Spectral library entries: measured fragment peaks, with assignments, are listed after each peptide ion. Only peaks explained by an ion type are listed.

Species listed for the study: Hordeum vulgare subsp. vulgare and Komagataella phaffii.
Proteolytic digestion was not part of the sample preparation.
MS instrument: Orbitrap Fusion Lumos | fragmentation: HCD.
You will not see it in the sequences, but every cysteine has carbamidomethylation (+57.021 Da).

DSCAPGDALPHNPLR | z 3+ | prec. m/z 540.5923
(173.055, 11) [int(GD)]
(175.119, 4) [y1]
(270.108, 18) [int(PGD)]
(341.146, 25) [int(APGD)]
(345.086, 6) [b3-H2O]
(367.209, 14) [y6^2]
(385.256, 10) [y3]
(454.230, 15) [int(PGDAL)]
(499.299, 10) [y4]
(545.293, 8) [y10^2]
(593.821, 65) [y11^2]
(629.340, 10) [y12^2]
(636.357, 6) [y5]
(733.411, 100) [y6]
(846.493, 10) [y7]
(917.531, 6) [y8]
(1089.579, 9) [y10]
Confidence in the match: 0.99

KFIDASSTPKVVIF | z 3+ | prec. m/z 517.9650
(120.081, 99) [imm F]
(166.086, 100) [y1]
(226.155, 23) [int(PK)]
(279.171, 8) [y2]
(325.224, 7) [int(PKV)]
(389.256, 12) [b3]
(424.293, 13) [int(PKVV)]
(486.269, 8) [b4-H2O]
(504.283, 16) [b4]
(537.379, 22) [int(PKVVI)]
(575.320, 9) [b5]
(578.823, 22) [b11-H2O^2]
(587.830, 41) [b11^2]
(637.364, 31) [b12^2]
(662.352, 9) [b6]
(702.454, 12) [y6]
(731.375, 8) [b7-H2O]
(749.381, 9) [b7]
(832.419, 10) [b8-H2O]
(850.432, 39) [b8]
(1075.575, 8) [b10]
Confidence in the match: 0.99

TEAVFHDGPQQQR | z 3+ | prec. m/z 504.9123
(101.071, 15) [imm Q]
(102.055, 13) [imm E]
(110.071, 57) [imm H]
(120.081, 31) [imm F]
(175.119, 20) [y1]
(203.103, 100) [a2]
(231.098, 56) [b2]
(253.092, 12) [int(HD)]
(285.135, 21) [int(FH)]
(302.135, 12) [b3]
(474.230, 22) [y8-H2O^2]
(483.234, 57) [y8^2]
(556.768, 37) [y9^2]
(632.807, 15) [y11-H2O^2]
(641.822, 71) [y11^2]
(656.348, 19) [y5]
(697.341, 13) [y12-H2O^2]
(706.336, 12) [y12^2]
(713.372, 79) [y6]
(810.388, 12) [y7-H2O]
(811.384, 13) [y7-NH3]
(828.399, 92) [y7]
(965.452, 20) [y8]
Confidence in the match: 0.99